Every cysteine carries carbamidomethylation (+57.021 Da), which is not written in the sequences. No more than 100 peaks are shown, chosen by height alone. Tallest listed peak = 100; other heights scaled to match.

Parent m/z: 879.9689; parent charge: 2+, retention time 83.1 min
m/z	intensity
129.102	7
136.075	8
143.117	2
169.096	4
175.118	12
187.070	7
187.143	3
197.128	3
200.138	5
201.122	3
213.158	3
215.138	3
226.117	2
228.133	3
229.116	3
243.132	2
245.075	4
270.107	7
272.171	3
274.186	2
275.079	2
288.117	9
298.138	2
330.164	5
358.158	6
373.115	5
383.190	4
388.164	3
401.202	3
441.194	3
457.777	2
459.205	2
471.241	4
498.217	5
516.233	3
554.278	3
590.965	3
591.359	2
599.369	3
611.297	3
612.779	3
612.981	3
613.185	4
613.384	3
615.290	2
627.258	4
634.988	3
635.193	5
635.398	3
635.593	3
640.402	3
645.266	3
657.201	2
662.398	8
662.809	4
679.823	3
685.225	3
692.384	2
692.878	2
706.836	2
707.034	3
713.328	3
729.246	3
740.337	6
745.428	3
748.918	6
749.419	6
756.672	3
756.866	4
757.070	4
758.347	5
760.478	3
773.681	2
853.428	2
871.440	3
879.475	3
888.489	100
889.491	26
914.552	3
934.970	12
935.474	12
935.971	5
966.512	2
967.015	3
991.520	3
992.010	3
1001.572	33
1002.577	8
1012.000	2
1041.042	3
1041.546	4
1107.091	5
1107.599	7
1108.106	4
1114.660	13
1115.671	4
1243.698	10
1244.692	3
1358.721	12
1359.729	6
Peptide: GETLDELLPEAFAVVR (confidence 0.99)
Mods: none
Chemical formula: C79H127N19O26
Monoisotopic mass: 1757.9200 Da
Bond coverage: 11 of 15
Neutral mass: 1757.923 Da
Order not fixed by the main ion series: G1-E2, P9-E10, F12-V14
Peak annotations:
- y1, 175.118
- b2, 187.070
- TL-CO internal, 187.143
- TL-H2O internal, 197.128
- LD-CO internal, 201.122
- TL internal, 215.138
- LD internal, 229.116
- EL internal, 243.132
- DE internal, 245.075
- b3-H2O, 270.107
- y2, 274.186
- b3, 288.117
- PEA internal, 298.138
- TLD internal, 330.164
- LDE internal, 358.158
- b4-H2O, 383.190
- b4, 401.202
- ETLD internal, 459.205
- LDEL internal, 471.241
- b5-H2O, 498.217
- b5, 516.233
- y5, 591.359
- b6-H2O, 627.258
- b6, 645.266
- y6, 662.398
- b7-H2O, 740.337
- b7, 758.347
- b8-H2O, 853.428
- b8, 871.440
- y8, 888.489
- y8 M+1, 889.491
- y9, 1001.572
- y9 M+1, 1002.577
- y10, 1114.660
- y10 M+1, 1115.671
- y11, 1243.698
- y11 M+1, 1244.692
- y12, 1358.721
- y12 M+1, 1359.729

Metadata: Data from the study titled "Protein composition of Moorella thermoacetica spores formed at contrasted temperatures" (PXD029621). Derived from Moorella thermoacetica ATCC 39073. Sample details: strain: ATCC 39073; material: spores; treatment: sporulation at 55 °C; medium: meat liver agar; extract: total spore protein extract. enzyme=trypsin. The instrument in this experiment was Exactive Plus; ions were fragmented by HCD.